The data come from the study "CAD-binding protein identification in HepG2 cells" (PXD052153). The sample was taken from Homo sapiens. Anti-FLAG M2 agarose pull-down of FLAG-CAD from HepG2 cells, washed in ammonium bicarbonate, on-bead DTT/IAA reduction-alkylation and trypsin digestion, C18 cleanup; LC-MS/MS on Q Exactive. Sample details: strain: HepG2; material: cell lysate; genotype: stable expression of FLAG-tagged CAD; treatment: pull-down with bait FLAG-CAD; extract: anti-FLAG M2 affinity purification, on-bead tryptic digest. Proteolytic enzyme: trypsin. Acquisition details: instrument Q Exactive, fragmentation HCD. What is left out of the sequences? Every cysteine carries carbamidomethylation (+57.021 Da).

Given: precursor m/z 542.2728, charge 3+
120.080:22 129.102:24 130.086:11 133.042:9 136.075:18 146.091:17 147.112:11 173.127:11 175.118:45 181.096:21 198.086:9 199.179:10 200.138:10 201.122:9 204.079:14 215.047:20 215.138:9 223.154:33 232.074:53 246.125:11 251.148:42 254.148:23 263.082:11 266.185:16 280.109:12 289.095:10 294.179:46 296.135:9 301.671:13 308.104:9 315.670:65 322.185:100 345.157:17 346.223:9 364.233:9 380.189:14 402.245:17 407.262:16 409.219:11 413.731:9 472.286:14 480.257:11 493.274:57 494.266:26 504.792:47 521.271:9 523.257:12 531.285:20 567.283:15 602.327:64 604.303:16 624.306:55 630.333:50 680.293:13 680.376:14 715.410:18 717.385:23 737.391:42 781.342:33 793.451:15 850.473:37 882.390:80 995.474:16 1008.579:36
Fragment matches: immonium F (120.08); y1+ (175.12); a2+ (223.15); b2+ (251.15); b5++ (315.67); y2+ (322.19); b3-H2O+ (346.22); b3+ (364.23); int. LEH (380.19); b7-H2O++ (413.73); b4+ (493.27); b9-H2O++ (521.27); b5+ (630.33); y5+ (680.29); y6+ (781.34); y7+ (882.39); y8+ (995.47)
First choice: HLLEHITTNEDFR (prob. 0.99)
Share of listed intensity explained: 39%
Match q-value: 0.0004
Precursor neutral mass: 1623.797 Da